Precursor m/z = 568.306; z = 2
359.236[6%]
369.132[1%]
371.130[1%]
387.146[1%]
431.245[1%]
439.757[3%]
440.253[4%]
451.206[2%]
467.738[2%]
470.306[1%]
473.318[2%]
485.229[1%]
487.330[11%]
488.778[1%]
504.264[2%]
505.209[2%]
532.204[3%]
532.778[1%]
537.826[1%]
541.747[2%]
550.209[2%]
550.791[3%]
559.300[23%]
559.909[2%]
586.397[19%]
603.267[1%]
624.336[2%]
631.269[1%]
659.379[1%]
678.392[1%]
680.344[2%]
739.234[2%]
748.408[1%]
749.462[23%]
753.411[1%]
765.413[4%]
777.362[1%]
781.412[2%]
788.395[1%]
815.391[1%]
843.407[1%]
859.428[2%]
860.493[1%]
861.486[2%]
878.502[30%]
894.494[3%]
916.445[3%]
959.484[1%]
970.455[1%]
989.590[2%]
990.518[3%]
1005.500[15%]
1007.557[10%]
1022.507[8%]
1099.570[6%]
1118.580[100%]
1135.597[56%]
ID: QEEYVKRAL (prob. 99%)
PTMs: none; Theoretical neutral mass: 1134.6033 Da; Explained intensity: 52%; Cleavages seen: 6 of 8; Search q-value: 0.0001; Protein: Fructose-bisphosphate aldolase A (ALDOA, P04075); Order not shown by the fragments: R7-L9
Fragment annotation:
| m/z | ion |
|---|---|
| 359.24 | y3 |
| 487.33 | y4 |
| 586.40 | y5 |
| 749.46 | y6 |
| 878.50 | y7 |
| 439.76 | y7^2 |
| 1007.56 | y8 |
| 387.15 | b3 |
| 550.21 | b4 |
| 777.36 | b6 |
| 470.31 | y4-NH3 |
| 860.49 | y7-H2O |
| 861.49 | y7-NH3 |
| 431.25 | y7-NH3^2 |
| 990.52 | y8-NH3 |
| 369.13 | b3-H2O |
| 532.20 | b4-H2O |
| 631.27 | b5-H2O |
| 916.45 | b7-NH3 |
| 559.30 | parent-H2O^2 |
| 1135.60 | parent |

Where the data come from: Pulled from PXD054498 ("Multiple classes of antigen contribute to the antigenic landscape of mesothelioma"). The sample analysed here came from Homo sapiens. Sample details: material: pleural effusion cells; clinical group: epithelioid malignant pleural mesothelioma; extract: HLA class I peptides (W6/32 immunoprecipitation). No digest: the peptides were measured without adding a protease. The instrument in this experiment was Bruker Daltonics timsTOF series.